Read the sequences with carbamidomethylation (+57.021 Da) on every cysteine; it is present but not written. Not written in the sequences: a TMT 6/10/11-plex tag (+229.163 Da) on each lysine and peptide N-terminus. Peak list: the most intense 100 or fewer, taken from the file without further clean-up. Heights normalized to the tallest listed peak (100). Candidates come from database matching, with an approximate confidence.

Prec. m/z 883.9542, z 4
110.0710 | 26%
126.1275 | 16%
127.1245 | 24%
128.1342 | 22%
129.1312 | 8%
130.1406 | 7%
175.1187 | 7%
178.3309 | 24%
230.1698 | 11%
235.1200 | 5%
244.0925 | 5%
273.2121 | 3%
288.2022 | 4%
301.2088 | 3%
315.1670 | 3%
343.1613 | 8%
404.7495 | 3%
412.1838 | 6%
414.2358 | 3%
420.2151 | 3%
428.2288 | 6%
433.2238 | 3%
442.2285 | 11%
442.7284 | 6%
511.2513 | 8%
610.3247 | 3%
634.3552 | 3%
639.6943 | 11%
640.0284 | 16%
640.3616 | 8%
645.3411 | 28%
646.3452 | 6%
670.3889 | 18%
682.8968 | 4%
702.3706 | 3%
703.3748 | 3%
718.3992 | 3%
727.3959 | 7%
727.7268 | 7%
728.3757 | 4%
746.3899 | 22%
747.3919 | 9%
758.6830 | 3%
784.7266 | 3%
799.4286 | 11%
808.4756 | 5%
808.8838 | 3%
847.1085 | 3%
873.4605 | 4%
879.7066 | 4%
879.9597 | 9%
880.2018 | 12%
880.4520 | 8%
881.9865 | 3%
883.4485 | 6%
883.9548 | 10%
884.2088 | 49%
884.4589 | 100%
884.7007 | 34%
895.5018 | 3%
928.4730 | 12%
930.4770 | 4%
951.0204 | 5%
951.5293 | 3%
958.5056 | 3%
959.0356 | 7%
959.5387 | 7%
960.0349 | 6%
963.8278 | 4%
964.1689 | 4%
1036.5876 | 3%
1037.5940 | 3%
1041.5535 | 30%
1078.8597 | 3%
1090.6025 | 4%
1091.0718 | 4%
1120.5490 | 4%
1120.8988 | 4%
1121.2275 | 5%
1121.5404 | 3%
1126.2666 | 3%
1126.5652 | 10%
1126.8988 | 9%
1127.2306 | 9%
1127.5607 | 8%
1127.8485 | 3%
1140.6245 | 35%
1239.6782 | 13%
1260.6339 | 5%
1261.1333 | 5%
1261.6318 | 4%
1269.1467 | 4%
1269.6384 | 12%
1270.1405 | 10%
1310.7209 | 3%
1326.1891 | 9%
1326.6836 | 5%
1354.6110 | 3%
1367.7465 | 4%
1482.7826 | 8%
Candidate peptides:
- ATAGDTHLGGEDFDNRLVNHFVEEFKR: 90%
Modified residues: only the fixed ones
Elemental formula: C150[13C]8H240N42[15N]2O48
Theoretical neutral mass: 3531.7901 Da
Precursor error: -0.7 ppm
Share of listed intensity explained: 38%
Bond coverage: 9 of 26
Species: Homo sapiens
Residues the ladder does not order: T2-D5, G9-D14, N15-F21, V22-E23, E24-K26
Marked peaks: 175.1187 -> y_1+, 404.7495 -> y_4++, 1036.5876 -> y_6+, 959.0356 -> y_13++, 639.6943 -> y_13+++, 1269.1467 -> y_19++, 301.2088 -> b_1+, 645.3411 -> b_5+, 746.3899 -> b_6+, 442.2285 -> b_7++, 808.8838 -> b_14++, 1260.6339 -> y_19-NH3++, 728.3757 -> b_6-H2O+, 433.2238 -> b_7-H2O++, 273.2121 -> a_1+, 718.3992 -> a_6+, 879.7066 -> parent-NH3++++, 883.9548 -> parent++++, 244.0925 -> internal AGD, 110.0710 -> imm. H, 230.1698 -> tag ion, 126.1275 -> tag reporter, 127.1245 -> tag reporter, 128.1342 -> tag reporter, 129.1312 -> tag reporter, 130.1406 -> tag reporter, 442.7284 -> b_7++ isotope, 640.0284 -> y_13+++ isotope, 640.3616 -> y_13+++ 2nd isotope, 646.3452 -> b_5+ isotope, 747.3919 -> b_6+ isotope, 879.9597 -> parent-NH3++++ isotope, 959.5387 -> y_13++ isotope, 960.0349 -> y_13++ 2nd isotope, 1037.5940 -> y_6+ isotope, 1261.1333 -> y_19-NH3++ isotope, 1261.6318 -> y_19-NH3++ 2nd isotope, 1269.6384 -> y_19++ isotope, 1270.1405 -> y_19++ 2nd isotope

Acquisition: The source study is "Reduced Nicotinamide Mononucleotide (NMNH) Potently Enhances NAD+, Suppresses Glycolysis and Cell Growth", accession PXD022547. The biological material was derived from Homo sapiens. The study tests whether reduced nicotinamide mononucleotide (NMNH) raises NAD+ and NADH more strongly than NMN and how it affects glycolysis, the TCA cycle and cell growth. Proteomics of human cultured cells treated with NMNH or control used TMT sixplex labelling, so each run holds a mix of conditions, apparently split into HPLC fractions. Sample conditions: material: cultured cells. Digestion protease: trypsin. Data were collected with HCD fragmentation on Orbitrap Fusion Lumos.